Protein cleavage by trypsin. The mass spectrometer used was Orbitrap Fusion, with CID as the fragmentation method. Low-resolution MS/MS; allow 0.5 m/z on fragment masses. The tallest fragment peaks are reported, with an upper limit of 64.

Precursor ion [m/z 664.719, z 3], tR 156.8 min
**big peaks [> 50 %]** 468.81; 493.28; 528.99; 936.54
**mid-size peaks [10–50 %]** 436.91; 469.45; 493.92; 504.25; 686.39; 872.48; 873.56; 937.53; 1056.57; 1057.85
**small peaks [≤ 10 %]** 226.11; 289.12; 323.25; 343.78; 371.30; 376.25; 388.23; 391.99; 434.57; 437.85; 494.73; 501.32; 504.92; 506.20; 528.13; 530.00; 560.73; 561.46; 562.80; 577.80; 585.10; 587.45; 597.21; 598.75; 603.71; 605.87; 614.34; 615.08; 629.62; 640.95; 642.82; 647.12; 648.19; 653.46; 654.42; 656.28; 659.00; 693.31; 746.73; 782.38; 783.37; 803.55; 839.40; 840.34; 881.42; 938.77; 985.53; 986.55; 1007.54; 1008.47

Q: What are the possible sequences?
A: [TMT6plex]-NGWVWIAPGPALLVGGR
Est. probability: 0.99

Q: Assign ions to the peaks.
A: 528.99 = b7++; 936.54 = y10; 468.81 = y10++; 493.28 = b6++; 937.53 = y10 M+1; 436.91 = b5++; 872.48 = b5; 1056.57 = b7; 686.39 = b4; 504.25 = y11++; 873.56 = b5 M+1; 1007.54 = y11; 985.53 = b6; 782.38 = y8; 839.40 = y9; 501.32 = y5; 605.87 = b9++; 560.73 = y12++; 388.23 = y4; 840.34 = y9 M+1; 289.12 = y3; 614.34 = y6

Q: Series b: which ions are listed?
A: b4, b5, b6, b7 and b9.

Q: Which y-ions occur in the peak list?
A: y3, y4, y5, y6, y8, y9, y10, y11 and y12.

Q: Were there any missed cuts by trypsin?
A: Zero.

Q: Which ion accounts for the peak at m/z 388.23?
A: That peak, m/z 388.23, is y4: the last 4 residues (VGGR), charge 1+.